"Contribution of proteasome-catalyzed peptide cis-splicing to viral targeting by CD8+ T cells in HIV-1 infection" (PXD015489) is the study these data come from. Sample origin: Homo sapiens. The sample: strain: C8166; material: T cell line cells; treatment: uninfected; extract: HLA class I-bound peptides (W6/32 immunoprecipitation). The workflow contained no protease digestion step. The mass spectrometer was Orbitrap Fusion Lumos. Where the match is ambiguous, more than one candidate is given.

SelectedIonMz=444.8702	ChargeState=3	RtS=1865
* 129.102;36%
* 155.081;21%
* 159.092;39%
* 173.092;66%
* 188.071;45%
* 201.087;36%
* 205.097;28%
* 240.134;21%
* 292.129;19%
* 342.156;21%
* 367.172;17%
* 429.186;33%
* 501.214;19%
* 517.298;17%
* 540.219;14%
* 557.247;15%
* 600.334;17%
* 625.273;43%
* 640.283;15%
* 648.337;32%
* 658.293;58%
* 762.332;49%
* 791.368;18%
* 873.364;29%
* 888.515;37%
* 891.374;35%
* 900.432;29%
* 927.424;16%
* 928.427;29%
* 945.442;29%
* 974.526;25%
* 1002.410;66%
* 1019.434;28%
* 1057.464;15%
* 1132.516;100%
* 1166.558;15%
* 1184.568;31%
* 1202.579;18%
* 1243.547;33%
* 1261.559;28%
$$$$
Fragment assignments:
  1132.516 y9
  173.092 a2
  1002.410 y8-NH3
  762.332 y6
  625.273 y5
  159.092 imm(W)
  201.087 b2
  891.374 y7
  1243.547 y10-H2O
  873.364 y7-H2O
  1019.434 y8
  205.097 y1
  1261.559 y10
  155.081 int. GP
  342.156 y2
  501.214 y8-H2O++
Call: AEIQEHGPEHW
Conf.: 0.99
Elemental formula: C59H81N17O19
Backbone bonds with an ion: 8 of 10
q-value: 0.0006
Species: Homo sapiens
Further peaks fit a co-eluting peptide: MEKSSLTQHSW, 3+, precursor 445.21. Ions: y2 292.129, y3 429.186, y4 557.247, y5 658.293, y8 945.442, y10 1202.579